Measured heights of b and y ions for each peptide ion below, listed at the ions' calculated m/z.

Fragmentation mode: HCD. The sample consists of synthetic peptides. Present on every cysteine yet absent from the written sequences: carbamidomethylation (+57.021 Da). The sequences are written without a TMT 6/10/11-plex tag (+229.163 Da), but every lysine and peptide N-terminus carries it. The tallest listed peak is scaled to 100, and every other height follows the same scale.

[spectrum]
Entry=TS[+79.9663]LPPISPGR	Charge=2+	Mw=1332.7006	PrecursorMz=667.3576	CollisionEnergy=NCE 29
(175.119, 21) = y1
(329.193, 29) = y3
(331.218, 25) = b1
(362.211, 3) = y7++
(416.225, 27) = y4
(498.216, 20) = b2
(611.300, 19) = b3
(626.362, 13) = y6
(708.353, 3) = b4
(723.415, 100) = y7
(836.499, 43) = y8
(918.490, 12) = b6

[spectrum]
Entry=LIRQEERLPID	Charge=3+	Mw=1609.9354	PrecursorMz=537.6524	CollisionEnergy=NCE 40
(134.045, 29) = y1
(247.129, 21) = y2
(306.723, 86) = b3++
(343.254, 100) = b1
(344.182, 71) = y3
(370.753, 21) = b4++
(435.274, 71) = b5++
(456.338, 64) = b2
(457.266, 14) = y4
(499.795, 100) = b6++
(577.846, 43) = b7++
(613.367, 43) = y5
(634.852, 21) = y10++
(682.914, 7) = b9++
(742.409, 57) = y6
(871.452, 29) = y7
(998.583, 14) = b6
(999.511, 29) = y8

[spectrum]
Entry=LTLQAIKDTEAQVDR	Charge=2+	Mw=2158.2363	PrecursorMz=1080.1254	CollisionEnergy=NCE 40
(175.119, 97) = y1
(290.146, 7) = y2
(343.254, 71) = b1
(389.214, 6) = y3
(444.302, 64) = b2
(517.273, 8) = y4
(557.386, 32) = b3
(588.310, 49) = y5
(613.915, 3) = b7++
(671.429, 12) = b8++
(685.445, 61) = b4
(717.353, 6) = y6
(756.482, 40) = b5
(786.474, 11) = b10++
(818.400, 100) = y7
(821.993, 5) = b11++
(858.478, 4) = y13++
(869.566, 18) = b6
(886.022, 9) = b12++
(909.002, 4) = y14++
(933.427, 19) = y8
(993.070, 6) = b14++
(1226.824, 6) = b7
(1290.685, 12) = y9
(1341.851, 11) = b8
(1403.769, 8) = y10
(1474.806, 10) = y11
(1602.865, 7) = y12
(1715.949, 3) = y13
(1816.997, 4) = y14

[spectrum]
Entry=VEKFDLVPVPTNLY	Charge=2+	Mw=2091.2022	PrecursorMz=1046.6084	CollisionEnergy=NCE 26
(329.239, 2) = b1
(409.208, 5) = y3
(458.281, 1) = b2
(510.256, 1) = y4
(607.309, 100) = y5
(645.397, 36) = b7++
(693.924, 10) = b8++
(706.377, 2) = y6
(743.458, 77) = b9++
(791.984, 2) = b10++
(803.430, 48) = y7
(815.539, 2) = b3
(842.508, 10) = b11++
(899.529, 26) = b12++
(902.498, 4) = y8
(956.071, 40) = b13++
(962.608, 2) = b4
(1015.582, 2) = y9
(1077.635, 10) = b5
(1190.719, 7) = b6
(1289.787, 47) = b7
(1386.840, 1) = b8
(1485.908, 23) = b9

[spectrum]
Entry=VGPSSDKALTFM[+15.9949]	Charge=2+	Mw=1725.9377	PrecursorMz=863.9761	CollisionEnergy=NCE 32
(166.053, 8) = y1
(313.122, 12) = y2
(329.239, 72) = b1
(386.260, 30) = b2
(414.169, 4) = y3
(565.335, 13) = b7++
(570.345, 5) = b4
(600.853, 41) = b8++
(657.395, 94) = b9++
(699.860, 4) = y11++
(707.919, 100) = b10++
(772.404, 67) = b6
(781.453, 66) = b11++
(955.548, 15) = y6
(1200.699, 5) = b8
(1313.783, 4) = b9
(1341.692, 5) = y10
(1398.714, 11) = y11
(1414.831, 2) = b10

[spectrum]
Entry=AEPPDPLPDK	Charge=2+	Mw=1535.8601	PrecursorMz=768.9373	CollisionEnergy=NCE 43
(301.207, 74) = b1
(376.276, 93) = y1
(430.250, 87) = b2
(491.303, 7) = y2
(527.303, 15) = b3
(554.316, 5) = y8++
(588.355, 100) = y3
(701.440, 8) = y4
(739.382, 25) = b5
(798.492, 31) = y5
(913.519, 2) = y6
(949.519, 1) = b7
(1010.572, 2) = y7
(1107.625, 3) = y8

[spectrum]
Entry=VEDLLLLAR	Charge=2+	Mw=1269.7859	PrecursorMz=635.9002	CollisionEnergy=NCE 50
(175.119, 51) = y1
(246.156, 10) = y2
(329.239, 13) = b1
(359.240, 6) = y3
(458.281, 11) = b2
(472.324, 4) = y4
(573.308, 100) = b3
(585.408, 3) = y5
(686.392, 51) = b4
(698.492, 16) = y6
(799.476, 22) = b5
(813.519, 3) = y7
(912.560, 2) = b6
(942.562, 2) = y8